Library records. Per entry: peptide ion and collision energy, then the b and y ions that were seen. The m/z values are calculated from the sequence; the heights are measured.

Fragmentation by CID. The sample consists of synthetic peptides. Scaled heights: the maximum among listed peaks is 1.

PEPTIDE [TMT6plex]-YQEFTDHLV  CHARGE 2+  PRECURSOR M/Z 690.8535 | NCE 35
(368.229,0.02) <y3>
(575.772,1.00) <b7++>
(584.304,0.01) <y5>
(632.314,0.45) <b8++>
(650.335,0.05) <b3>
(731.372,0.01) <y6>
(797.403,0.04) <b4>
(898.451,0.05) <b5>
(1013.478,0.29) <b6>
(1150.537,0.05) <b7>

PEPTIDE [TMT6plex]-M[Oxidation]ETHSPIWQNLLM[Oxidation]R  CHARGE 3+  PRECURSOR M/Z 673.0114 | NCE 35
(322.154,0.05) <y2>
(331.686,0.05) <y5++>
(372.681,0.18) <b4++>
(377.206,0.09) <b1>
(416.197,0.64) <b5++>
(435.238,0.18) <y3>
(464.723,0.09) <b6++>
(506.248,0.32) <b2>
(521.265,0.41) <b7++>
(545.297,0.05) <y8++>
(548.323,0.09) <y4>
(593.824,1.00) <y9++>
(607.296,0.18) <b3>
(614.305,0.27) <b8++>
(637.340,0.68) <y10++>
(662.365,0.45) <y5>
(735.356,0.23) <b10++>
(744.355,0.41) <b4>
(756.393,0.41) <y12++>
(790.424,0.36) <y6>
(791.898,0.32) <b11++>
(820.914,0.09) <y13++>
(831.387,0.91) <b5>
(848.440,0.14) <b12++>
(921.958,0.23) <b13++>
(976.503,0.64) <y7>
(1041.524,0.05) <b7>
(1089.587,0.09) <y8>
(1186.640,0.45) <y9>
(1273.672,0.05) <y10>

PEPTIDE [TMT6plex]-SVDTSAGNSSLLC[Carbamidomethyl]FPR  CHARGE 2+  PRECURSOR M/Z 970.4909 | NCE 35
(317.202,0.11) <b1>
(416.271,0.11) <b2>
(419.240,0.04) <y3>
(531.298,0.87) <b3>
(579.271,0.09) <y4>
(611.306,0.01) <y11++>
(632.345,0.13) <b4>
(692.355,0.11) <y5>
(719.377,0.19) <b5>
(762.859,0.05) <y14++>
(790.414,0.16) <b6>
(805.439,0.07) <y6>
(847.436,0.10) <b7>
(892.471,0.15) <y7>
(961.479,0.21) <b8>
(979.503,0.11) <y8>
(1048.511,0.07) <b9>
(1093.546,0.21) <y9>
(1135.543,0.09) <b10>
(1150.567,0.33) <y10>
(1221.604,0.23) <y11>
(1248.627,0.11) <b11>
(1308.636,0.26) <y12>
(1361.711,0.14) <b12>
(1409.684,1.00) <y13>
(1521.742,0.08) <b13>
(1524.711,0.23) <y14>
(1623.780,0.11) <y15>
(1668.810,0.07) <b14>
(1765.863,0.05) <b15>

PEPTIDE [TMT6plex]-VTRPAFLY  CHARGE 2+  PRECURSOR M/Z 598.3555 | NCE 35
(182.081,0.03) <y1>
(295.165,0.09) <y2>
(329.239,0.11) <b1>
(342.224,0.01) <b4++>
(377.742,0.08) <b5++>
(430.286,0.07) <b2>
(442.234,0.02) <y3>
(451.276,0.42) <b6++>
(507.819,1.00) <b7++>
(586.387,0.14) <b3>
(610.324,0.05) <y5>
(754.477,0.03) <b5>
(766.425,0.04) <y6>
(867.472,0.28) <y7>
(901.546,0.13) <b6>
(1014.630,0.06) <b7>